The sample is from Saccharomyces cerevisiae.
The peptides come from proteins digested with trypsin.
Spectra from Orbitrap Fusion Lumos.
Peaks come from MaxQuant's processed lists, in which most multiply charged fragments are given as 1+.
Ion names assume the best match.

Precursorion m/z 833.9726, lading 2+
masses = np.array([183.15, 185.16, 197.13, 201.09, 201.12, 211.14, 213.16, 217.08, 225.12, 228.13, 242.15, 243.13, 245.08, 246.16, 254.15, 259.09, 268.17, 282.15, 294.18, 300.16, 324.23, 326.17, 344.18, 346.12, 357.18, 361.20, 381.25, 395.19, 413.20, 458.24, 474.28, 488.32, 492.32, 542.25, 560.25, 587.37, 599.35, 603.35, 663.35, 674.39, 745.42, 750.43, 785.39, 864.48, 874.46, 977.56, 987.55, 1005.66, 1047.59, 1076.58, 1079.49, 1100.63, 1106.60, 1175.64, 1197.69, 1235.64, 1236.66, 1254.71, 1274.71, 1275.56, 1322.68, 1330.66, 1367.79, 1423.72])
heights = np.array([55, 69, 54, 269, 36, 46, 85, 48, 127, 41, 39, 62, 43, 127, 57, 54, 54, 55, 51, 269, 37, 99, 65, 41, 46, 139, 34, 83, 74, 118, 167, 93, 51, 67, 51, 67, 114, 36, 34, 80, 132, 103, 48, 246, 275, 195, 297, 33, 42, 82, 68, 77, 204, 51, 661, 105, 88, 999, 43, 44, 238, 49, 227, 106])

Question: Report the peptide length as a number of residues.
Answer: The peptide is 16 residues long.

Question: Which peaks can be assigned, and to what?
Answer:
183.15	internal-PI-CO
185.16	internal-VI-CO
201.09	b2
201.12	internal-SI
211.14	internal-PI
213.16	internal-VI
225.12	internal-IE-H2O
243.13	internal-IE
268.17	internal-IGP
282.15	b3-H2O
300.16	b3
324.23	internal-PII
381.25	internal-IGPI
488.32	y4
599.35	y11^2
603.35	y5
674.39	y6
745.42	y7
874.46	y8
987.55	y9
1100.63	y10
1197.69	y11
1254.71	y12
1367.79	y13

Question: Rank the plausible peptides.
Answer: EAVIGPIIEAADSIIR
Confidence in the match: 0.99

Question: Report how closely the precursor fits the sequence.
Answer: The error is +0.3 ppm relative to the theoretical m/z of 833.9723.